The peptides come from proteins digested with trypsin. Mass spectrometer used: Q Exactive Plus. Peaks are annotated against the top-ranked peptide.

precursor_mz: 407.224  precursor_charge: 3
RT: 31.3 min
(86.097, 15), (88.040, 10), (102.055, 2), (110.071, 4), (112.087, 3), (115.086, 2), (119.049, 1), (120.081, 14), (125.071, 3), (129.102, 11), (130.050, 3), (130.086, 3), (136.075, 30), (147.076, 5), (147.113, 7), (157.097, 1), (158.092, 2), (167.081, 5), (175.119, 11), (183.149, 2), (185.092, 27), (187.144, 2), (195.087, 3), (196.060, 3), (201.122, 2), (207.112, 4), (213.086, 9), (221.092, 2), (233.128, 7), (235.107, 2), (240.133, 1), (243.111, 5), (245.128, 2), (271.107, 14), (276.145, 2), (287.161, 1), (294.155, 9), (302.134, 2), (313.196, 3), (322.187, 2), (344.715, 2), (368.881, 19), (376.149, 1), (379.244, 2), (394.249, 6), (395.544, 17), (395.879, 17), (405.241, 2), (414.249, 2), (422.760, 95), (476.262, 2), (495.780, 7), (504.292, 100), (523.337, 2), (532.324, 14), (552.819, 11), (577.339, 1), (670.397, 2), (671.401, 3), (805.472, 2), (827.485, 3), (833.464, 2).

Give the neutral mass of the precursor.
1218.650 Da = 3 × (m/z − 1.00728).

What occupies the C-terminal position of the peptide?
The residue is arginine (R).

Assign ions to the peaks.
Imm-L/I: 86.097
a1: 88.040
Imm-R-NH3: 112.087
Imm-F: 120.081
int GV-CO: 129.102
Imm-Y: 136.075
int GV: 157.097
y1-NH3: 158.092
y1: 175.119
a2: 185.092
b2: 213.086
int YG: 221.092
int GVR: 313.196
y2: 322.187
y5²⁺: 344.715
y9³⁺: 368.881
b3: 376.149
y6²⁺: 394.249
y7-NH3²⁺: 414.249
y7²⁺: 422.760
int YGVR: 476.262
y8-NH3²⁺: 495.780
y8²⁺: 504.292
y4: 532.324
y9²⁺: 552.819
y5-NH3: 671.401
y7-NH3: 827.485

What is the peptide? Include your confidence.
DPYGVRPLFR (prob. 99%)